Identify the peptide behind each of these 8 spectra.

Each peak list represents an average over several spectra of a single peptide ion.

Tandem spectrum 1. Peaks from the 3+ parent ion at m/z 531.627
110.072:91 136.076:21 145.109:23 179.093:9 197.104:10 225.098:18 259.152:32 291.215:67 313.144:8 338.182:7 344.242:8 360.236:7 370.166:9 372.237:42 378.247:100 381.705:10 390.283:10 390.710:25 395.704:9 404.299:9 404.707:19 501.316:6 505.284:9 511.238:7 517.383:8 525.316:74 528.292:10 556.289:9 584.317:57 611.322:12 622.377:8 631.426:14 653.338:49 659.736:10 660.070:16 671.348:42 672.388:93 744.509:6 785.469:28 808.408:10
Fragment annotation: 291.215: y1 +K(+144.10); 378.247: y2 +S; 525.316: y3 +F; 672.388: y4 +F; 785.469: y5 +L; 505.284: y7++ +SH; 611.322: y9++ +PD; 259.152: b1 +(+144.10)-N; 372.237: b2 +L; 584.317: b4 +PD; 671.348: b5 +S; 808.408: b6 +H; 404.707: b6++; 360.236: y2-H2O; 653.338: b5-H2O; 395.704: b6-H2O++; 344.242: a2; 197.104: internal SH-CO; 225.098: internal SH; 338.182: internal SHL; 110.072: Imm-H; 145.109: tag ion
Suggested sequence: (+144.10)-NLPDSHLFFSK(+144.10), 0.99

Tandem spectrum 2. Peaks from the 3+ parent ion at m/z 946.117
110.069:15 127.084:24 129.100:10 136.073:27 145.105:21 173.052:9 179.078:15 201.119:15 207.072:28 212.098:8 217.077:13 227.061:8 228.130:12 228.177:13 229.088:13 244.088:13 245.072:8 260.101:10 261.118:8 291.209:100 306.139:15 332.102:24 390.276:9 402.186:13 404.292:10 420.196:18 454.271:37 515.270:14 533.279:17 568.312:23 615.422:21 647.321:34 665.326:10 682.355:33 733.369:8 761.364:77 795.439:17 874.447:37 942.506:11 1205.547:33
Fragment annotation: 291.209: y1 +K(+144.10); 454.271: y2 +Y; 568.312: y3 +N; 682.355: y4 +N; 795.439: y5 +L; 942.506: y6 +F; 420.196: b3 +(+144.10)-MGS; 533.279: b4 +I; 647.321: b5 +N; 761.364: b6 +N; 874.447: b7 +I; 1205.547: b10 +SED; 665.326: y4-NH3; 402.186: b3-H2O; 515.270: b4-H2O; 733.369: a6; 201.119: internal SI; 217.077: internal SE; 227.061: internal ED-H2O; 228.130: internal IN; 229.088: internal NN; 244.088: internal QD; 245.072: internal ED; 260.101: internal MQ; 332.102: internal SED; 136.073: Imm-Y; 145.105: tag ion
Suggested sequence: (+144.10)-MGSINNISEDIMQDSDFLNNYK(+144.10), 0.99

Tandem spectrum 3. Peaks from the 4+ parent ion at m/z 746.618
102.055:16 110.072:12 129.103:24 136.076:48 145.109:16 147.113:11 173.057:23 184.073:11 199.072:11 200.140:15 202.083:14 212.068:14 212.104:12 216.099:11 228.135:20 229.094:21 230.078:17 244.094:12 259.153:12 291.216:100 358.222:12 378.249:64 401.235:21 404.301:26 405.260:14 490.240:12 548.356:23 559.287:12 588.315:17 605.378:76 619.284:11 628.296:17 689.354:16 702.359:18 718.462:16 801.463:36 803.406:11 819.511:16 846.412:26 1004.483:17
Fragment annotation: 291.216: y1 +K(+144.10); 378.249: y2 +S; 548.356: y4 +GL; 605.378: y5 +G; 718.462: y6 +L; 819.511: y7 +T; 259.153: b1 +(+144.10)-N; 358.222: b2 +V; 588.315: b4 +TE; 702.359: b5 +N; 803.406: b6 +T; 1004.483: b8 +SN; 173.057: internal GD; 184.073: internal SN-H2O; 200.140: internal NL-CO; 202.083: internal SN; 216.099: internal NT; 228.135: internal NL; 229.094: internal NN; 244.094: internal EN; 102.055: Imm-E; 145.109: tag ion
Suggested sequence: (+144.10)-NVTENTSNLGDTC(+57.02)NNSEGLTLGGLSK(+144.10), 0.90

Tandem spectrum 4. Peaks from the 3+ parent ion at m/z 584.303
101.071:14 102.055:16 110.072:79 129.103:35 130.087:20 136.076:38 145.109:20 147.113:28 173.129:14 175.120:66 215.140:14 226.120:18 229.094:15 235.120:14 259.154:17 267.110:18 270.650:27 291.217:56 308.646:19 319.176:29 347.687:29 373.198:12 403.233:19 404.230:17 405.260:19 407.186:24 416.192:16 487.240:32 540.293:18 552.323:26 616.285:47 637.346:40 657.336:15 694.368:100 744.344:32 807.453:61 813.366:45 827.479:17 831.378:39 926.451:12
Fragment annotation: 175.120: y1 +R; 403.233: y3 +LD; 540.293: y4 +H; 270.650: y4++; 637.346: y5 +P; 319.176: y5++; 694.368: y6 +G; 347.687: y6++; 807.453: y7 +I; 404.230: y7++; 259.154: b1 +(+144.10)-N; 373.198: b2 +N; 487.240: b3 +N; 616.285: b4 +E; 744.344: b5 +Q; 831.378: b6 +S; 813.366: b6-H2O; 926.451: b7-H2O; 229.094: internal NN; 235.120: internal PH; 101.071: Imm-Q; 102.055: Imm-E; 110.072: Imm-H; 145.109: tag ion
Suggested sequence: (+144.10)-NNNEQSIIGPHLDR, 0.99

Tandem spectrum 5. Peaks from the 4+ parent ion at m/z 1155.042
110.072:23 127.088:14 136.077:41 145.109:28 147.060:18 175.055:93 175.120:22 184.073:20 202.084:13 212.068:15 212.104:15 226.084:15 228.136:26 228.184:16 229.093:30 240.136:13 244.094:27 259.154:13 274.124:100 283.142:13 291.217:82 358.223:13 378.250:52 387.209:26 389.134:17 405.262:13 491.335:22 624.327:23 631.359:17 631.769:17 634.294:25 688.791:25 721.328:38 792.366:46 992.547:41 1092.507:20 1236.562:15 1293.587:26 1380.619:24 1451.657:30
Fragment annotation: 291.217: y1 +K(+144.10); 378.250: y2 +S; 491.335: y3 +I; 992.547: y7; 259.154: b1 +(+144.10)-N; 358.223: b2 +V; 624.327: b4 +HE; 631.769: b9++; 688.791: b10++ +N; 387.209: internal C(+57.02)LI; 389.134: internal PMC(+57.02); 110.072: Imm-H; 145.109: tag ion
Suggested sequence: (+144.10)-NVHEFC(+57.02)DTDNLFNNFSTNK(+144.10)PDEQNNENVPMC(+57.02)LISK(+144.10), 0.90

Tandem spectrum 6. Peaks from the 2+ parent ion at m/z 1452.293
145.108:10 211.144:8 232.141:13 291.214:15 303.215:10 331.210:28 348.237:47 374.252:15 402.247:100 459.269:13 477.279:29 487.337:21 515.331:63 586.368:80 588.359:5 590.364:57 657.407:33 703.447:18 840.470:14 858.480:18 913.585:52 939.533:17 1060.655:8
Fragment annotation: 291.214: y1 +K(+144.10); 348.237: y2 +G; 477.279: y3 +E; 590.364: y4 +L; 703.447: y5 +I; 913.585: y7 +PL; 1060.655: y8 +F; 232.141: b1 +(+144.10)-S; 331.210: b2 +V; 402.247: b3 +A; 515.331: b4 +I; 586.368: b5 +A; 657.407: b6 +A; 858.480: b8 +NS; 459.269: y3-H2O; 840.470: b8-H2O; 939.533: b9-H2O; 303.215: a2; 374.252: a3; 487.337: a4; 211.144: internal PL; 145.108: tag ion
Suggested sequence: (+144.10)-SVAIAANSVLNEC(+57.02)LEQFPLILEGK(+144.10), 0.99

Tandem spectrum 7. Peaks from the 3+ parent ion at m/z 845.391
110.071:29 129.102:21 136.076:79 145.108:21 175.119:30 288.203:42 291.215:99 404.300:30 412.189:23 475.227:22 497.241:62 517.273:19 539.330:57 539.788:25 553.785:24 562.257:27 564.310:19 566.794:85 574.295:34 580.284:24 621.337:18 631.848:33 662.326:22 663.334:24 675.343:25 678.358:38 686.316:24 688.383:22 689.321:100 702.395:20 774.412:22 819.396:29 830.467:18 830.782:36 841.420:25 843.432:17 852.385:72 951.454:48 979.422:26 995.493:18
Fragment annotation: 175.119: y1 +R; 288.203: y2 +I; 517.273: y4 +ND; 819.396: y7 +STN; 979.422: y8 +C(+57.02); 475.227: b3 +(+144.10)-SNE; 574.295: b4 +V; 689.321: b5 +D; 852.385: b6 +Y; 951.454: b7 +V; 136.076: Imm-Y; 145.108: tag ion
Suggested sequence: (+144.10)-SNEVDYVLNEFTC(+57.02)STNNDIR, 0.99

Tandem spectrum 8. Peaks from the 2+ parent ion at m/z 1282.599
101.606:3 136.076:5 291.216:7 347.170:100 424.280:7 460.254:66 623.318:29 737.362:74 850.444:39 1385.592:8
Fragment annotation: 1385.592: y11; 347.170: b2 +(+144.10)-SD; 460.254: b3 +I; 623.318: b4 +Y; 737.362: b5 +N; 850.444: b6 +L; 136.076: Imm-Y
Suggested sequence: (+144.10)-SDIYNLLTDNYVEDDDNVFR, 0.90
Source protein: Glycylpeptide N-tetradecanoyltransferase (NMT, Q8ILW6)

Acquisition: Organism of origin: Plasmodium falciparum. Ion dissociation was performed by HCD.